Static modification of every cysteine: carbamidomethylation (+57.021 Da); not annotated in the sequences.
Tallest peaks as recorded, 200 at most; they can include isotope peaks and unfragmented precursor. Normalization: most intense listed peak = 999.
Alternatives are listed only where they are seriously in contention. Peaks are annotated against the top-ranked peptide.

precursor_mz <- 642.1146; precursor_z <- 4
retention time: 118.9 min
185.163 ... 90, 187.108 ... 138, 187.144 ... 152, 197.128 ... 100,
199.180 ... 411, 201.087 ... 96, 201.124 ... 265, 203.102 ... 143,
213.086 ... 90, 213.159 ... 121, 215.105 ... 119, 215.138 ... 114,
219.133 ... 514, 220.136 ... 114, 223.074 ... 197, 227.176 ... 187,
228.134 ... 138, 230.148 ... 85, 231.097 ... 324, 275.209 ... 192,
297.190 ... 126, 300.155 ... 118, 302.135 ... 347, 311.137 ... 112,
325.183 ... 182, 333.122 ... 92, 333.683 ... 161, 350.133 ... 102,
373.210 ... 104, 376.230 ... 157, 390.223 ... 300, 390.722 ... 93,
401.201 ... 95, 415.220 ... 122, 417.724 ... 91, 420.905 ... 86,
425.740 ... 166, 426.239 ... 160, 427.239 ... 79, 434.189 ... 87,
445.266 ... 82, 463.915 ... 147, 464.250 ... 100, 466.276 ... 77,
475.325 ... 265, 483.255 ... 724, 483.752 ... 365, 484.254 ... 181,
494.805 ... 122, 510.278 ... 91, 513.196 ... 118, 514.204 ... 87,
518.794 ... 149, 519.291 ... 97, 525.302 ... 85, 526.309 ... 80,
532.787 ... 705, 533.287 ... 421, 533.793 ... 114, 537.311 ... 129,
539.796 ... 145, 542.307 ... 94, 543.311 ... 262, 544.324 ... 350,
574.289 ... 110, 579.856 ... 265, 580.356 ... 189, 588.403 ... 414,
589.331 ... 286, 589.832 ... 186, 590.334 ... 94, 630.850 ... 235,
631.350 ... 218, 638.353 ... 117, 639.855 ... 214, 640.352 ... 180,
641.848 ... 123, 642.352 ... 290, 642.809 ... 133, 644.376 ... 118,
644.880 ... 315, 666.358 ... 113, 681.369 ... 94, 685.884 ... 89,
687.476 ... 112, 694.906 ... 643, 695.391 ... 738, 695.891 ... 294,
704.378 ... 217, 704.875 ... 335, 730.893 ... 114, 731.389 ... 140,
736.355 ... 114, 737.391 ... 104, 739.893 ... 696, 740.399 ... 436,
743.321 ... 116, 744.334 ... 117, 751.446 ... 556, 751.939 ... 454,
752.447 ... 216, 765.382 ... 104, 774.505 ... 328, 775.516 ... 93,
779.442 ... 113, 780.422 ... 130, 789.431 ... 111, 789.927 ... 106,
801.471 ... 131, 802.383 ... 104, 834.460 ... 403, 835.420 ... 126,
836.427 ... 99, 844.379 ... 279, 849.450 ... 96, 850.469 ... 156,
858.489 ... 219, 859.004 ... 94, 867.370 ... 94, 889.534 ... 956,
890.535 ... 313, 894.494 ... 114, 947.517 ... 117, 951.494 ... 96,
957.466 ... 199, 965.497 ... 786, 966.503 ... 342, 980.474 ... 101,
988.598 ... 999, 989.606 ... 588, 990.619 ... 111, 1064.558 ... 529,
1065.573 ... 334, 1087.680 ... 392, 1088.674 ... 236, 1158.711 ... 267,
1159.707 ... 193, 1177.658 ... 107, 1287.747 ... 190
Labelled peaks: 185.16 is int VL-CO, 187.11 is int SV, 187.14 is int LT-CO, 197.13 is int LT-H2O, 201.09 is int AE, 201.12 is int LS, 203.10 is int TE-CO, 213.09 is int TE-H2O, 213.16 is int VL, 215.14 is int LT, 230.15 is b2, 231.10 is int TE, 275.21 is y2, 300.16 is int LAD, 302.14 is int TEA, 333.68 is b6(2+), 390.22 is b7(2+), 390.72 is b7(2+)+i, 401.20 is int TEAV, 415.22 is int LTEA, 425.74 is b8(2+), 426.24 is b8(2+)+i, 445.27 is y8(2+), 466.28 is b4, 475.33 is y4, 483.26 is b9(2+), 483.75 is b9(2+)+i, 484.25 is b9(2+)+2i, 494.81 is y9(2+), 532.79 is b10(2+), 533.29 is b10(2+)+i, 533.79 is b10(2+)+2i, 537.31 is b5, 579.86 is y11(2+), 580.36 is y11(2+)+i, 588.40 is y5, 589.33 is b11(2+), 589.83 is b11(2+)+i, 590.33 is b11(2+)+2i, 630.85 is b12-H2O(2+), 631.35 is b12-H2O(2+)+i, 639.86 is b12(2+), 640.35 is b12(2+)+i, 644.38 is y12(2+), 666.36 is b6, 685.88 is y13-H2O(2+), 687.48 is y6, 694.91 is y13(2+), 704.38 is b13(2+), 704.88 is b13(2+)+i, 730.89 is b14-H2O(2+), 731.39 is b14-NH3(2+), 739.89 is b14(2+), 740.40 is b14(2+)+i, 751.45 is y14(2+), 774.51 is y7, 775.52 is y7+i, 779.44 is b7, 780.42 is b15-H2O(2+), 789.43 is b15(2+), 789.93 is b15(2+)+i, 850.47 is b8, 858.49 is y16(2+), 889.53 is y8, 890.54 is y8+i, 965.50 is b9, 966.50 is b9+i, 988.60 is y9, 989.61 is y9+i, 1064.56 is b10, 1087.68 is y10, 1158.71 is y11, 1159.71 is y11+i, 1177.66 is b11, 1287.75 is y12
Best match: TKVHAELADVLTEAVVDSVLSIKK, confident, 99%
Molecular formula: C114H197N29O37
Bond coverage: 19 of 23
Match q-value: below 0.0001
Order taken from the database: T1-K2, V3-H4, S21-I22

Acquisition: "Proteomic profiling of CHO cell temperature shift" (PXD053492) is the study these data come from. Organism: Cricetulus griseus. Conditions of this sample: strain: CHO-K1 (monoclonal antibody producing); material: cells; medium: SFM-II; treatment: 37 °C (no shift). Cleaved with trypsin. Spectra were recorded on Orbitrap Eclipse using HCD fragmentation.